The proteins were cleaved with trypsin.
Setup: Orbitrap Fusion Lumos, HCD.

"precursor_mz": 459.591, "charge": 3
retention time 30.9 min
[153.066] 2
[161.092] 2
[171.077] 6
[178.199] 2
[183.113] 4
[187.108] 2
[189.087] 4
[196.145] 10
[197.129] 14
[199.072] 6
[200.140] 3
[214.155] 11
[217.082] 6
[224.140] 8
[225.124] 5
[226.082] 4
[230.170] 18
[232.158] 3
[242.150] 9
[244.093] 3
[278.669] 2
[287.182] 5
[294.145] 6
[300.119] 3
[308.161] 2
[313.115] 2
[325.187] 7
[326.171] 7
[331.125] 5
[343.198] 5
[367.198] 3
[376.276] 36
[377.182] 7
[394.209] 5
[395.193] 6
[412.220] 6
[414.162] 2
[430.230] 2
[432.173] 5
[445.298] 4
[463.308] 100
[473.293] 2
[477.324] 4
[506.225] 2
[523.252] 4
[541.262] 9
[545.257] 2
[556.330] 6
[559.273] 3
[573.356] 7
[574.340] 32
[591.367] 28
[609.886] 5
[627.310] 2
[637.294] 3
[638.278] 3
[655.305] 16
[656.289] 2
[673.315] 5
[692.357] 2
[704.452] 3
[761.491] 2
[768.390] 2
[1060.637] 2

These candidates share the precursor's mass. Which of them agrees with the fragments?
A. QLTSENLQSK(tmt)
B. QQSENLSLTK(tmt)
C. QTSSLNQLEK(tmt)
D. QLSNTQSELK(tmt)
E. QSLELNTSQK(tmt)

A: QLTSENLQSK(tmt). The counts of b and y ions that match are 10 for A, 2 for B, 3 for C, 2 for D and 2 for E.

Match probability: 99%
Matched peaks: {"int. TS-CO": 161.09, "int. TS-H2O": 171.08, "int. TS": 189.09, "int. SE-H2O": 199.07, "a2": 214.16, "int. SE": 217.08, "b2-H2O": 224.14, "b2-NH3": 225.12, "int. EN-H2O": 226.08, "cleaved tag": 230.17, "y2++": 232.16, "b2": 242.15, "int. EN": 244.09, "y3-H2O++": 287.18, "int. SEN-H2O": 313.12, "b3-H2O": 325.19, "b3-NH3": 326.17, "int. SEN": 331.13, "b3": 343.20, "y1": 376.28, "b4-H2O": 412.22, "b4": 430.23, "int. TSEN": 432.17, "y2-H2O": 445.30, "y2": 463.31, "b5-H2O": 541.26, "b5": 559.27, "y3-H2O": 573.36, "y3-NH3": 574.34, "y3": 591.37, "b6-H2O": 655.31, "b6-NH3": 656.29, "b6": 673.32, "y4": 704.45, "b7-H2O": 768.39}